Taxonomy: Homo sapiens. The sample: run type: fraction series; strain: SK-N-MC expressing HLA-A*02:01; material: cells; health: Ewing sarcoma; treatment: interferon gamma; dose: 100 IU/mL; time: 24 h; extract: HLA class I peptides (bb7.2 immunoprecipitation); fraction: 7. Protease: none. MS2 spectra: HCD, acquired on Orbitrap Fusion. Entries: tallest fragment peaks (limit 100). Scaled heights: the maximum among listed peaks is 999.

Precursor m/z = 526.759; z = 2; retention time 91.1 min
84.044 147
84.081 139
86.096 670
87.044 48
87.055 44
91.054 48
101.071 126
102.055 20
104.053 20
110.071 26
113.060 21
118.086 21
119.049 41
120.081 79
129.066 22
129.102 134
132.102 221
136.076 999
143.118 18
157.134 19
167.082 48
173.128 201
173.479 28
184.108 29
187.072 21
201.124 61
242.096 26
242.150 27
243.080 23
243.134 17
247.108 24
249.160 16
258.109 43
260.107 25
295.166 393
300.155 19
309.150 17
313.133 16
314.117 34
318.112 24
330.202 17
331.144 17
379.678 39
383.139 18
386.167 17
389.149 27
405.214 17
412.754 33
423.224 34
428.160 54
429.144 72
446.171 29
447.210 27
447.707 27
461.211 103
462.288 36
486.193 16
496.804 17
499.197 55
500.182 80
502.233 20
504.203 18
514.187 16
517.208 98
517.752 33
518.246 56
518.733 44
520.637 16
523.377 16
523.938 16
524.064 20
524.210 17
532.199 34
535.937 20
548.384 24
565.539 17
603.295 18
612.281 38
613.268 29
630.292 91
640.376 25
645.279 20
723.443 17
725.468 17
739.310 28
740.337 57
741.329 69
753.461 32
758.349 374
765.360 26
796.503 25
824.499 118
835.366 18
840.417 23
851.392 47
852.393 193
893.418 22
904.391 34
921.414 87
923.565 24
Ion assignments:
132.102,y1 +L
295.166,y2 +Y
423.224,y3 +Q
260.107,b2 +QM
331.144,b3 +A
446.171,b4 +D
517.208,b5 +A
630.292,b6 +L
758.349,b7 +Q
921.414,b8 +Y
405.214,y3-H2O
242.096,b2-H2O
243.080,b2-NH3
313.133,b3-H2O
314.117,b3-NH3
428.160,b4-H2O
429.144,b4-NH3
499.197,b5-H2O
500.182,b5-NH3
612.281,b6-H2O
613.268,b6-NH3
740.337,b7-H2O
741.329,b7-NH3
904.391,b8-NH3
101.071,a1
893.418,a8
517.752,p-H2O++
518.246,p-NH3++
187.072,internal AD
242.150,internal LQ
258.109,internal ADA
300.155,internal DAL
318.112,internal MAD
389.149,internal MADA
84.044,Q-NH3 immonium
86.096,L/I immonium
104.053,M immonium
136.076,Y immonium
Best hit: QMADALQYL
Probability: 0.99
Alternatives: none
Molecular formula: C46H73N11O15S; Monoisotopic mass: 1051.5008 Da; Share of listed intensity explained: 64%; Cleavages seen: 7 of 8; Order taken from the database: Q1-M2